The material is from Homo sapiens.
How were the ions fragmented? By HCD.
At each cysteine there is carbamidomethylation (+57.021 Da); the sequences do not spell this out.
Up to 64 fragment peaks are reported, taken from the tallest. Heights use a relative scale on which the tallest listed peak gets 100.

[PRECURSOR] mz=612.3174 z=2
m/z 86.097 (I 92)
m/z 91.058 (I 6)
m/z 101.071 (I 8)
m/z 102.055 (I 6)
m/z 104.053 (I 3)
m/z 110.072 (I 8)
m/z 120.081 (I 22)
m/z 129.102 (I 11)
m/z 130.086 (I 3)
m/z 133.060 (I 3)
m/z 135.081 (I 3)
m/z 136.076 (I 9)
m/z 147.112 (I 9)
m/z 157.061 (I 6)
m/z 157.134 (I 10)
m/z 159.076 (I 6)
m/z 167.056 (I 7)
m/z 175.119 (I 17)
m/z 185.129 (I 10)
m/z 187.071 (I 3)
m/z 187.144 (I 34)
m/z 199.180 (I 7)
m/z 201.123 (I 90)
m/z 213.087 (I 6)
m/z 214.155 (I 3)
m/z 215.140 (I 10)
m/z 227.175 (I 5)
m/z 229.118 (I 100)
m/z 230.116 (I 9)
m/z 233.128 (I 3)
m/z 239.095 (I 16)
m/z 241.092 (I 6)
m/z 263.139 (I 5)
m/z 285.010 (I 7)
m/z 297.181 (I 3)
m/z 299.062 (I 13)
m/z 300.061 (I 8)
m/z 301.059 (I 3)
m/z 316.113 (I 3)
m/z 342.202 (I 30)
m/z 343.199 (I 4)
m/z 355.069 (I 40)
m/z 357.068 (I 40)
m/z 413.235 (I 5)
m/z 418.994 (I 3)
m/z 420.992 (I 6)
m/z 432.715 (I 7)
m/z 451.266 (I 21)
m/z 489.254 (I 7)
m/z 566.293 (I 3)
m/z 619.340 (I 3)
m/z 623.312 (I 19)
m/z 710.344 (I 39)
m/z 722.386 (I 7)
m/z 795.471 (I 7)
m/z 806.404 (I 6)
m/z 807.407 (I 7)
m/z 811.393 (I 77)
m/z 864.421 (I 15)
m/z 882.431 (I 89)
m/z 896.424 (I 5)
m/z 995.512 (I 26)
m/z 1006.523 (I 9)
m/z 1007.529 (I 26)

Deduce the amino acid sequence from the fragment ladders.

Neutral precursor mass: 1222.620 Da, from m/z 612.3174 at charge 2+.

Beginning at water plus a proton (19.018), read the y ions from the C-terminus:
y1 175.119: +156.101 = R
y3 451.266: +276.147 = a gap that fits L/I + Y (order open)
y4 566.293: +115.027 = D
y5 623.312: +57.019 = G
y6 710.344: +87.032 = S
y7 811.393: +101.049 = T
y8 882.431: +71.038 = A
y9 995.512: +113.081 = L/I
From the last y ion to the intact peptide (MH+): 228.12 = a gap that fits D + L/I, or E + V (order open)

b series, read from the N-terminus, beginning at a proton (1.007):
b2 229.118: +228.111 = a gap that fits D + L/I, or E + V, or M + P (order open)
b3 342.202: +113.084 = L/I
b4 413.235: +71.033 = A

These steps get as far as [228.111 Da]LATSGD[276.147 Da]R, leaving the gaps open. L is written for L/I.

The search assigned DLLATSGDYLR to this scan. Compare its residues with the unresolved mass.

- DL: calculated 228.111, observed 228.111
- YL: calculated 276.147, observed 276.147
Its calculated mass is 1222.619 Da, and the precursor gives 1222.620.

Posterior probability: 99%
Ion assignments: 86.097 [immonium L/I], 136.076 [immonium Y], 157.134 [internal-LA-CO], 175.119 [y1], 185.129 [internal-LA], 199.180 [internal-LL-CO], 201.123 [a2], 227.175 [internal-LL], 229.118 [b2], 342.202 [b3], 413.235 [b4], 432.715 [y8-H2O 2+], 451.266 [y3], 489.254 [y9-H2O 2+], 566.293 [y4], 623.312 [y5], 710.344 [y6], 811.393 [y7], 864.421 [y8-H2O], 882.431 [y8], 995.512 [y9]